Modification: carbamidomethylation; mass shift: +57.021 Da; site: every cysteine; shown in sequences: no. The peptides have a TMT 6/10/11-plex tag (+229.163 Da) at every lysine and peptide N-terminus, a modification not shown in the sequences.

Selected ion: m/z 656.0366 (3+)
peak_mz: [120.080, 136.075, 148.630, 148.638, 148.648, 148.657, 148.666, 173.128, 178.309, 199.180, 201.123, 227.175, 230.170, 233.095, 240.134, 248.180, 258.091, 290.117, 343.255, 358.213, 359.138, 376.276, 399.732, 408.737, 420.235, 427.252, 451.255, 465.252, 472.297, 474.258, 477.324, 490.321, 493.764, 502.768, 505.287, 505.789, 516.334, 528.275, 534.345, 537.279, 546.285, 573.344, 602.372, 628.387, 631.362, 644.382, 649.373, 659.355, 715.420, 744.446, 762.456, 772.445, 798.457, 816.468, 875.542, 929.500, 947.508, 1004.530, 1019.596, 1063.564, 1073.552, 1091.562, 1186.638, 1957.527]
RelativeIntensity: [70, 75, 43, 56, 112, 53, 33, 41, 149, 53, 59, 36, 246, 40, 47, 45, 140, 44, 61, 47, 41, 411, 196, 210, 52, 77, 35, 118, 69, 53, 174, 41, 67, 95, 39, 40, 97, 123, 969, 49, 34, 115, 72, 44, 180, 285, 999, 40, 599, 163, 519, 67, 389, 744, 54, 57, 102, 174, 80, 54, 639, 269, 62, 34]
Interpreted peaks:
internal SL-CO	173.128
internal LL-CO	199.180
internal SL	201.123
internal LL	227.175
cleaved tag	230.170
internal TM	233.095
internal TMG	290.117
b1	343.255
y1	376.276
b2	472.297
y2	477.324
y3-H2O	516.334
y3	534.345
b3	573.344
y4-H2O	631.362
b4	644.382
y4	649.373
b5	715.420
y5-H2O	744.446
y5	762.456
b6-H2O	798.457
b6	816.468
y6	875.542
b7-H2O	929.500
b7	947.508
b8	1004.530
y8	1019.596
a9	1063.564
b9-H2O	1073.552
b9	1091.562
b10-H2O	1186.638
Match: LETAATMGSLLDGTK, firm, 99%
Modified residues: only the fixed ones; Elemental formula: C79[13C]8H150N18[15N]2O28S; Theoretical neutral mass: 1965.0858 Da; Precursor mass error: +1.1 ppm; Backbone bonds with an ion: 14 of 14; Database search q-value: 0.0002; Residues whose order the peaks leave open: none

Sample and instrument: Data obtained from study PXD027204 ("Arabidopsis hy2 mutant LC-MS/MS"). The material is from Arabidopsis thaliana. Sample details: strain: Col-4; material: seedlings; genotype: wild type; medium: half-strength Murashige and Skoog, 1% sucrose, agar; fraction: 5. Proteins were cut into peptides with trypsin. Fragment spectra were generated by HCD and measured on Orbitrap Fusion Lumos.